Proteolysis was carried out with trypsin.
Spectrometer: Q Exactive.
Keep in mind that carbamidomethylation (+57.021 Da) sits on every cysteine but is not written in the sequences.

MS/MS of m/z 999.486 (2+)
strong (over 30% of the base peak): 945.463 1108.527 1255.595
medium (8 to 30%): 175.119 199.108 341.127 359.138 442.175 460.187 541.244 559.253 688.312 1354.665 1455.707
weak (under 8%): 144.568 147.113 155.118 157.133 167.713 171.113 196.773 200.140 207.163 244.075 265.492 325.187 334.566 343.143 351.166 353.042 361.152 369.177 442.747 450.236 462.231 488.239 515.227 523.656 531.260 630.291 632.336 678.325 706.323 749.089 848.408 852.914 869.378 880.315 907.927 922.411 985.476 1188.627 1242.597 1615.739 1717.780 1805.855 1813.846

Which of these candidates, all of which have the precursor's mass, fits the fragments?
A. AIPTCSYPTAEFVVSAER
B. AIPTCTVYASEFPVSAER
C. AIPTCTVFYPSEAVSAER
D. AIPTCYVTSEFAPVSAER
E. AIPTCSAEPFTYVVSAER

Candidate C.

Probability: 99%
Matched peaks:
157.133 a2
171.113 int AV
175.119 y1
199.108 int PT
341.127 int PTC-H2O
343.143 int CTV-H2O
359.138 int PTC
361.152 int CTV
460.187 int PTCT
462.231 y4
559.253 int PTCTV
632.336 y6
706.323 int PTCTVF
848.408 y8
945.463 y9
1108.527 y10
1255.595 y11
1354.665 y12
1455.707 y13
1615.739 y14
1805.855 b17-H2O
1813.846 y16